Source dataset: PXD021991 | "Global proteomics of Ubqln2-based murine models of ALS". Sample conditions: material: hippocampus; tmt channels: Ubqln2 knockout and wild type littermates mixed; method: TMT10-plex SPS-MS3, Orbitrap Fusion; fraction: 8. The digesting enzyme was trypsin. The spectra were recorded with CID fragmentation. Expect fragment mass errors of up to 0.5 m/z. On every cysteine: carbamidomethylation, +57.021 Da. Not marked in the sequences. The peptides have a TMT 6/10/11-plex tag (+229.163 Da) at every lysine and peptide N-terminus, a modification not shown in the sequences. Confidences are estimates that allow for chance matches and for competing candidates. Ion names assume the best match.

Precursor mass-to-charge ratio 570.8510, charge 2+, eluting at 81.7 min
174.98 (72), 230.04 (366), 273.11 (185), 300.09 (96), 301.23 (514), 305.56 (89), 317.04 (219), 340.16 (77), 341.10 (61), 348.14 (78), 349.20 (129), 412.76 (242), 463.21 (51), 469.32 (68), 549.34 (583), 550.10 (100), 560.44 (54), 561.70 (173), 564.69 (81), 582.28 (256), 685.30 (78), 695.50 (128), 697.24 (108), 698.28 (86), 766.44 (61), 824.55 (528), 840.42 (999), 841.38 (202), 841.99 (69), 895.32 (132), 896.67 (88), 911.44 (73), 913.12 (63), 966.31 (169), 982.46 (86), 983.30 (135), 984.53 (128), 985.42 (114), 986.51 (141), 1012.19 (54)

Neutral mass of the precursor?
Computed: 1139.687 Da. Method: (m/z − 1.00728) × 2.

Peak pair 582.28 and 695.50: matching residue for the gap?
The gap is 113.22, which matches leucine or isoleucine (L/I), residue mass 113.08.

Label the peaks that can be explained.
174.98 is y1 +R, 317.04 is y3 +AA, 840.42 is y8, 301.23 is b1 +A, 469.32 is b3 +PA, 582.28 is b4 +L, 695.50 is b5 +L, 824.55 is b6 +E, 895.32 is b7 +A, 966.31 is b8 +A, 300.09 is y3-NH3, 273.11 is a1, 561.70 is precursor-H2O²⁺, 841.38 is y8 isotope

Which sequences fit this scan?
APALLEAAR
ID confidence: very high

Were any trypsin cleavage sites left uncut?
The peptide contains none.

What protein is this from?
PiggyBac transposable element-derived protein 5 (PGBD5, Q8N414, Homo sapiens), residues 12 to 20; number of other genes with the same peptide: 1.

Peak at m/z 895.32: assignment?
m/z 895.32 is assigned as b7, that is, the first 7 residues (APALLEA), charge 1+.